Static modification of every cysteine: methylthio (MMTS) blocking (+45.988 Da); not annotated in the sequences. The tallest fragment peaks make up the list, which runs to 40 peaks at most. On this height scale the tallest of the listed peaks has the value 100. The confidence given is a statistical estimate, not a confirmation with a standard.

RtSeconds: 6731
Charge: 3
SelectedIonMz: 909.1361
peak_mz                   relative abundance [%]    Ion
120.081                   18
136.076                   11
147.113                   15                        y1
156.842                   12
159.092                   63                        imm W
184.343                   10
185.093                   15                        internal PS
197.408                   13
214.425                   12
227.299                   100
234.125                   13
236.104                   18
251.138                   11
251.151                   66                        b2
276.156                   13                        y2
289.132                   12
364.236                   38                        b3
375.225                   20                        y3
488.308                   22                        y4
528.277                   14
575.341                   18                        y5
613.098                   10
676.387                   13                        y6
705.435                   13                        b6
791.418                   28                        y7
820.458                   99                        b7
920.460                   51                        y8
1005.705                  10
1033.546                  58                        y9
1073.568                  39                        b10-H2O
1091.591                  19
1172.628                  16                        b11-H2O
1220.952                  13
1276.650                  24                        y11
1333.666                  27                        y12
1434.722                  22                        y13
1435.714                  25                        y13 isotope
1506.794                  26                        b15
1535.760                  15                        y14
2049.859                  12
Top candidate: LHIIDLDPSSVTTGGWLEDTSLVEK
Certainty: 99%
Lower-ranked matches: none close
Elemental formula: C121H193N29O42 | Error: +0.2 ppm | Share of listed intensity explained: 70% | Bond coverage: 18 of 24 | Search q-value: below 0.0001 | Neutral mass: 2724.386 Da | Order taken from the database: L1-H2, I4-L6, P8-V11

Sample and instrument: The sample comes from Arabidopsis thaliana. Conditions of this sample: strain: Col-0; material: seedlings, 7-day-old; extract: streptavidin pull-down of biotinylated proteins, on-bead trypsin digest. The digestion used trypsin. The peptide ions were fragmented by HCD; the mass spectrometer was Orbitrap Exploris 480.